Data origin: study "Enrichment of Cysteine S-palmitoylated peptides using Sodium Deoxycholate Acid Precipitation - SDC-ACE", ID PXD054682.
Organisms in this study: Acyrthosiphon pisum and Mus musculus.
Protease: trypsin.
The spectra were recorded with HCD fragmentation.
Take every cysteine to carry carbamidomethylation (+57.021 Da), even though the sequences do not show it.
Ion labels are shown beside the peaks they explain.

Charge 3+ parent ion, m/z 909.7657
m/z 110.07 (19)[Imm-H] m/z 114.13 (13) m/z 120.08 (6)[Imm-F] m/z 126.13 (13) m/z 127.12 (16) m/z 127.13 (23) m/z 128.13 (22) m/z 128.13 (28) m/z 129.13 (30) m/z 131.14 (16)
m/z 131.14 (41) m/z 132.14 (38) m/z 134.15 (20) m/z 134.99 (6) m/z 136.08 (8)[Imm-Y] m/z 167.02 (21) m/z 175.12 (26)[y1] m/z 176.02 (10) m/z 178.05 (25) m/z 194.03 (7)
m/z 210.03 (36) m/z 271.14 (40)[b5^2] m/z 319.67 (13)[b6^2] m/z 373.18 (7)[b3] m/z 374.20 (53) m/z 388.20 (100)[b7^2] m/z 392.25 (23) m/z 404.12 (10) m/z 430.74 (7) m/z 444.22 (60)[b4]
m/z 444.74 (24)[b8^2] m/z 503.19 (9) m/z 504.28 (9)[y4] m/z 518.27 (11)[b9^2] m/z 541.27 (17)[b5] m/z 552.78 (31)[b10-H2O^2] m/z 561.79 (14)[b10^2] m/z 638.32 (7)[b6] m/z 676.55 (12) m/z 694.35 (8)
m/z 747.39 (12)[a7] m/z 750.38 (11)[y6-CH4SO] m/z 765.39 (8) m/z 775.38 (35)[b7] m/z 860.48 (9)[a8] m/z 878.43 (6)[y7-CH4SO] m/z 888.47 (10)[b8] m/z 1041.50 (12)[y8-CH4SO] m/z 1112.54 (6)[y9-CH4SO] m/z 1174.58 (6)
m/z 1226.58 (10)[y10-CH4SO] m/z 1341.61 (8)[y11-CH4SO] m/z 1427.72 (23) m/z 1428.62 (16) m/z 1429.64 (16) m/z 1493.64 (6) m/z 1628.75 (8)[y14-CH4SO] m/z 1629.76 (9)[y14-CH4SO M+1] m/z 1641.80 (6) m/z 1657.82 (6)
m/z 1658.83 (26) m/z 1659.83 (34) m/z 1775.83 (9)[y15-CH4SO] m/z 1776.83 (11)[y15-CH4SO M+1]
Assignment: RSEAPPHIFSISDNAYQYM(+15.99)LTDR
Assignment confidence: 0.90
Competing matches: none close
Modified residues: oxidation on M19 | Formula: C119H179N33O39S | Calculated mass: 2726.2759 Da | Precursor error: -0.2 ppm | Explained intensity: 46% | Cleavages seen: 10 of 22